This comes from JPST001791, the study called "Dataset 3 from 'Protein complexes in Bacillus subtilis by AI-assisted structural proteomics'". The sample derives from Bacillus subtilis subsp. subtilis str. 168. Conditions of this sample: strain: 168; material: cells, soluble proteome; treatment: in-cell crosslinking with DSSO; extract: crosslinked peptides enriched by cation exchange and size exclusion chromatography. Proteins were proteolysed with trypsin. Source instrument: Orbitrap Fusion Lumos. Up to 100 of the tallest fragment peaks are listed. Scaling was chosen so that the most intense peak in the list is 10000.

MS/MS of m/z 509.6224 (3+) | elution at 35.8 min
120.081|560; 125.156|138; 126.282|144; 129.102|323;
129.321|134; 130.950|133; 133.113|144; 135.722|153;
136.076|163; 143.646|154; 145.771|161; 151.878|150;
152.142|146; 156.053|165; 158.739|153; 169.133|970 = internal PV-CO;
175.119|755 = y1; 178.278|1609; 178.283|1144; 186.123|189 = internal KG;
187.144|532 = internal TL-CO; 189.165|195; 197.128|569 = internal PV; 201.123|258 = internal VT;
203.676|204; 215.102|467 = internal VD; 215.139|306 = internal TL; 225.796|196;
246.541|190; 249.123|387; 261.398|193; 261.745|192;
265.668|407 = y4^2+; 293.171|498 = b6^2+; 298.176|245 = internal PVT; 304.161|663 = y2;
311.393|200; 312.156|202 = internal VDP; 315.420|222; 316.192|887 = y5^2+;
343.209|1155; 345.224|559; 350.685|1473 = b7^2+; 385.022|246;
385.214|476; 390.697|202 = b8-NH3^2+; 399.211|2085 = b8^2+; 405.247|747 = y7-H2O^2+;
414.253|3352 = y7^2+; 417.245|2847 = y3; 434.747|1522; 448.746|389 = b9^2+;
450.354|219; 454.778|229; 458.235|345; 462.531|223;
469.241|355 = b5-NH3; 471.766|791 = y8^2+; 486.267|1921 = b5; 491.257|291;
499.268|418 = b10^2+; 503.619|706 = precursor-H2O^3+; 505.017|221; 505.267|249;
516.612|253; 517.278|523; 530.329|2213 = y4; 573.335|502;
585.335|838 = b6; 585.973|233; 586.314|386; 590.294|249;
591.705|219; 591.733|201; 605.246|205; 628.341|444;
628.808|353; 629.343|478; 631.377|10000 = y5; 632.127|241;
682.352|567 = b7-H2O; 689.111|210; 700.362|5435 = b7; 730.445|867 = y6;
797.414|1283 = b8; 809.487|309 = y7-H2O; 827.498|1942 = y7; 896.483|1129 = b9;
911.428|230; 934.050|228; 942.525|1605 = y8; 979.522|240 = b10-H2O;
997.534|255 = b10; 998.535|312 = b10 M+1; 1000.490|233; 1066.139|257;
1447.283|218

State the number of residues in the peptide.
Its length is 14 residues.

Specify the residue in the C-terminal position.
Arginine, written R.

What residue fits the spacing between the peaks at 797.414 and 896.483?
With a residue mass of 99.068, valine (V) matches the gap of 99.069.

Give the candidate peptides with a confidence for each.
SKGNVVDPVTLIER, 0.99

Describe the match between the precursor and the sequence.
Expected m/z 509.6227; deviation -0.7 ppm.

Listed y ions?
y1, y2, y3, y4, y5, y6, y7 and y8.